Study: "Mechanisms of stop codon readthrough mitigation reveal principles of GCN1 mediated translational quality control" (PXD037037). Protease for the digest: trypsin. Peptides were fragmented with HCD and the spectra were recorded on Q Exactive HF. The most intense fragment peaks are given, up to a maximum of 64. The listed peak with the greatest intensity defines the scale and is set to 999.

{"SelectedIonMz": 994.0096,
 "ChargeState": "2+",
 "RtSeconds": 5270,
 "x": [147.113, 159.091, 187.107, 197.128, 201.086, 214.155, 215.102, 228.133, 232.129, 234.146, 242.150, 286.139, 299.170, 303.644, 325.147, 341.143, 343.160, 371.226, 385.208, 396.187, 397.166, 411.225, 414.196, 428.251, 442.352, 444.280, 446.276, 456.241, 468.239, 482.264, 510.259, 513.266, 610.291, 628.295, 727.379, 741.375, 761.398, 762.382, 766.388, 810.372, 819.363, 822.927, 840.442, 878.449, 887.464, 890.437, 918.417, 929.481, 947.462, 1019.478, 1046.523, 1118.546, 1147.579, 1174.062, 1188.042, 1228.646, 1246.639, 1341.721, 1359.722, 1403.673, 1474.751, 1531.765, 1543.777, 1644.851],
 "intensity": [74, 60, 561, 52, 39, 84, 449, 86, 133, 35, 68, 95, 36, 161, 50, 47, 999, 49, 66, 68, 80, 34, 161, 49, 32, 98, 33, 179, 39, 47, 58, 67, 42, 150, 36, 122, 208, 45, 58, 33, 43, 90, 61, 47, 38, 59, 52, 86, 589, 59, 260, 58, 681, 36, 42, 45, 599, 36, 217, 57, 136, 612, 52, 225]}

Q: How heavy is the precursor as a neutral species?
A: The m/z less the proton mass (1.00728), all multiplied by 2, is 1986.005 Da.

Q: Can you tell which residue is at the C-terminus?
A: Lysine, K.

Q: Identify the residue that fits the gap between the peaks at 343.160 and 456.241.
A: That is a gap of 113.081, so it matches leucine or isoleucine (L/I) (residue mass 113.084).

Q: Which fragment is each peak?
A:
147.11 y1 +K
234.15 y2 +S
444.28 y4 +PL
761.40 y6 +C(cam)R(cit)
890.44 y7 +E
947.46 y8 +G
1046.52 y9 +V
1147.58 y10 +T
1246.64 y11 +V
1359.72 y12 +I
1474.75 y13 +D
1531.77 y14 +G
766.39 y14++
1644.85 y15 +I
822.93 y15++
215.10 b2 +DV
343.16 b3 +Q
456.24 b4 +I
513.27 b5 +G
628.30 b6 +D
741.38 b7 +I
840.44 b8 +V
1228.65 y11-H2O
1341.72 y12-H2O
878.45 y16-NH3++
325.15 b3-H2O
610.29 b6-H2O
187.11 a2
428.25 a4
214.16 int QI-CO
228.13 int VQ
242.15 int QI
286.14 int IGD
299.17 int QIG
385.21 int GDIV
414.20 int QIGD

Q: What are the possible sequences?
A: DVQIGDIVTVGEC(cam)R(cit)PLSK
Probability: 0.85

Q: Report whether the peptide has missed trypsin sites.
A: None.

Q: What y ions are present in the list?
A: y1, y2, y4, y6, y7, y8, y9, y10, y11, y12, y13, y14 and y15.

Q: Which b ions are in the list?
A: b2, b3, b4, b5, b6, b7 and b8.

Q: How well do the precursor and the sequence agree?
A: Calculated m/z: 994.0119; error: -2.3 ppm.